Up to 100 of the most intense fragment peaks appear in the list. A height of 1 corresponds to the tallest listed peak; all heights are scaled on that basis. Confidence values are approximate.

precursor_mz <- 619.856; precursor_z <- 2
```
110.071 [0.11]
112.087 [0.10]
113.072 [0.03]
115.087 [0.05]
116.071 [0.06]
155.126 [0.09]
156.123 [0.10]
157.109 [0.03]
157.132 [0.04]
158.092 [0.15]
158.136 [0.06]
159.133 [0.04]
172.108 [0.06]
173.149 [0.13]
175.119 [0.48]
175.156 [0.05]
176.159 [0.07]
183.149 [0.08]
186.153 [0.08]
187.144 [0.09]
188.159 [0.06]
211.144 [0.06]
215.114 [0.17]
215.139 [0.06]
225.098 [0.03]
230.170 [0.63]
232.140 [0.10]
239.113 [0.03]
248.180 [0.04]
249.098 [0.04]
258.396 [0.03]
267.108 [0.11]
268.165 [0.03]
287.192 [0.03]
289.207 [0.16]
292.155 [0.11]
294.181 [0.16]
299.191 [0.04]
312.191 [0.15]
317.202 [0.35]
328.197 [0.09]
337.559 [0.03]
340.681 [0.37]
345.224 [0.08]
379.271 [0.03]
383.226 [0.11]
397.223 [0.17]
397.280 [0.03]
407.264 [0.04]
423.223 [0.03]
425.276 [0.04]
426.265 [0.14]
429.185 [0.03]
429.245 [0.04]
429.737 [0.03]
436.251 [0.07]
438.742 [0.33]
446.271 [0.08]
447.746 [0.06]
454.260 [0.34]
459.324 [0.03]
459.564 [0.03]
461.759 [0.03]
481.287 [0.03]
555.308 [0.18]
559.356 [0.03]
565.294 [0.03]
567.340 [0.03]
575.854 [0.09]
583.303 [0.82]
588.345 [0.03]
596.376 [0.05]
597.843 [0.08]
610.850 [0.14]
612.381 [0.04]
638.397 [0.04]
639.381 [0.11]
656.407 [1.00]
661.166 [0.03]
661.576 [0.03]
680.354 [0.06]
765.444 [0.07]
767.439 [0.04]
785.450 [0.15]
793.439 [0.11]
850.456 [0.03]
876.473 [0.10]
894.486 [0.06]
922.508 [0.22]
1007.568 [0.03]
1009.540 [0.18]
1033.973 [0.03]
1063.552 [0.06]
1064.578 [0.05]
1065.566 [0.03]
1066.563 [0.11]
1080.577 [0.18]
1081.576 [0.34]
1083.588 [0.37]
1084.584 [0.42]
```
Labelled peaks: 110.071 immonium H | 112.087 immonium R-NH3 | 157.109 y1-H2O | 158.092 y1-NH3 | 175.119 y1 | 183.149 internal PL-CO | 187.144 internal LT-CO | 211.144 internal PL | 215.114 y2-NH3 | 215.139 internal LT | 230.170 tag ion | 232.140 y2 | 239.113 internal HE-CO | 249.098 internal HE-H2O | 267.108 internal HE | 289.207 a1 | 294.181 internal PLT-H2O | 312.191 internal PLT | 317.202 b1 | 328.197 y3-NH3 | 340.681 b4(2+) | 345.224 y3 | 397.223 b5(2+) | 425.276 internal PLTL | 426.265 a2 | 429.245 y4-NH3 | 436.251 b2-H2O | 438.742 b6-H2O(2+) | 446.271 y4 | 447.746 b6(2+) | 454.260 b2 | 461.759 y8(2+) | 555.308 a3 | 559.356 y5 | 565.294 b3-H2O | 583.303 b3 | 610.850 precursor-H2O(2+) | 638.397 y6-H2O | 639.381 y6-NH3 | 656.407 y6 | 680.354 b4 | 765.444 a5 | 767.439 y7-H2O | 785.450 y7 | 793.439 b5 | 876.473 b6-H2O | 894.486 b6 | 922.508 y8 | 1007.568 b7
Call: [+229.1629]-SHEPLTLGR [high, 99%]
Mods: a TMT 6/10/11-plex tag on the N-terminus; Backbone bonds with an ion: 8 of 8; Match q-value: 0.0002; From protein: Basement membrane-specific heparan sulfate proteoglycan core protein (Hspg2, E9PZ16); Order taken from the database: none

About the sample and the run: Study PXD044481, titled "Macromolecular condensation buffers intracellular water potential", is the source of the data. Derived from Mus musculus. Cleaved with trypsin. Acquisition: HCD on Q Exactive.